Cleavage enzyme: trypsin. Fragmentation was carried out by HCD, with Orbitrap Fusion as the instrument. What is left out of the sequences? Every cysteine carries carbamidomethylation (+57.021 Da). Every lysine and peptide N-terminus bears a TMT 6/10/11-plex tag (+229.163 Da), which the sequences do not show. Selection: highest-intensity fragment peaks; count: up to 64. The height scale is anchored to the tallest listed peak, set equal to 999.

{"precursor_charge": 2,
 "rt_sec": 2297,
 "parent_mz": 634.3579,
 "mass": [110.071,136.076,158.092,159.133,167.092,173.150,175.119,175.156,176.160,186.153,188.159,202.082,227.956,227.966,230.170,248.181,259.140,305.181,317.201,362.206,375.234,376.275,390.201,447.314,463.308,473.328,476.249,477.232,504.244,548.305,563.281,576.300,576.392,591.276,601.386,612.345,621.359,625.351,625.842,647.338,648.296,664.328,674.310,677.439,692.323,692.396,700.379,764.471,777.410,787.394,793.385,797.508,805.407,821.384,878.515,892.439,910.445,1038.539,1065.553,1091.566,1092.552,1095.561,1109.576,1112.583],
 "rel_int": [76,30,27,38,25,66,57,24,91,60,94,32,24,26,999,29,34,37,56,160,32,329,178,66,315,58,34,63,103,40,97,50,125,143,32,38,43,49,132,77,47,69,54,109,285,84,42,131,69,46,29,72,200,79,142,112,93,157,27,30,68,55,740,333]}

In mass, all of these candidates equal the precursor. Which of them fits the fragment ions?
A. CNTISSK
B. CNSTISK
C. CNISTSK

Best fit: B
Matched b and y ions by option: 8 for A, 12 for B and 8 for C.

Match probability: 0.99
Identified fragments:
230.170: whole tag
376.275: y1
463.308: y2
692.323: b4
805.407: b5
390.201: b1
362.206: a1
591.276: b3
878.515: y6
625.842: parent-NH3^2
764.471: y5
576.392: y3
892.439: b6
677.439: y4
504.244: b2
563.281: a3
777.410: a5
664.328: a4
674.310: b4-H2O
625.351: parent-H2O^2
787.394: b5-H2O
476.249: a2